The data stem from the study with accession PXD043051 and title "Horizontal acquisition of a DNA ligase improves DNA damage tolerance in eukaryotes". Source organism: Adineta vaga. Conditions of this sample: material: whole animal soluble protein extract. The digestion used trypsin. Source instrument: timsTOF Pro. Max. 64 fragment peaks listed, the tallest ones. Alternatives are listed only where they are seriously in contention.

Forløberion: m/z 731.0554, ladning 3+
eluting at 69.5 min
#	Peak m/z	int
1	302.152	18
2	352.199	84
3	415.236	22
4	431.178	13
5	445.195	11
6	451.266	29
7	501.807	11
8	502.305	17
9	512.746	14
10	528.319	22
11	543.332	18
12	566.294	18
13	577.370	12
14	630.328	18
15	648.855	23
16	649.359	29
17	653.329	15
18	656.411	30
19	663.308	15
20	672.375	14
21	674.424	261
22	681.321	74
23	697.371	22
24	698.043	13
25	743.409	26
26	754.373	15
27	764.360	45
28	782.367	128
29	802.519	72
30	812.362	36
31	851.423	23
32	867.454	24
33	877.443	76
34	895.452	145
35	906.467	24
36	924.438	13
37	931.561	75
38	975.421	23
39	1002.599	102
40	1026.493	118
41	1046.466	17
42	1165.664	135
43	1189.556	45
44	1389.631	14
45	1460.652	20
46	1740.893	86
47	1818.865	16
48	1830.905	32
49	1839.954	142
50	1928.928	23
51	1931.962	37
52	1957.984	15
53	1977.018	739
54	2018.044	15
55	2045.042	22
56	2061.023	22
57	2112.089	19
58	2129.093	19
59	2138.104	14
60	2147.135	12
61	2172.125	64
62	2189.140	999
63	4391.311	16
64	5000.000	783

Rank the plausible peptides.
TLHVDDTIMYAEKPGFLLK, 99%

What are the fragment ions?
  302.152 int(PGF)
  352.199 b_3+
  415.236 int(PGFL)
  431.178 int(VDDT)
  445.195 int(DDTI)
  451.266 b_4+
  501.807 y_9++
  528.319 int(PGFLL)
  566.294 b_5+
  577.370 y_5+
  648.855 y_11++
  649.359 y_11++ 13C
  653.329 a_6+
  663.308 b_6-H2O+
  674.424 y_6+
  681.321 b_6+
  697.371 y_18+++
  754.373 a_7+
  764.360 b_7-H2O+
  782.367 b_7+
  802.519 y_7+
  867.454 a_8+
  877.443 b_8-H2O+
  895.452 b_8+
  931.561 y_8+
  1002.599 y_9+
  1026.493 b_9+
  1165.664 y_10+
  1189.556 b_10+
  1389.631 b_12+
  1740.893 y_15+
  1818.865 b_16+
  1839.954 y_16+
  1931.962 b_17+
  1977.018 y_17+
  2045.042 b_18+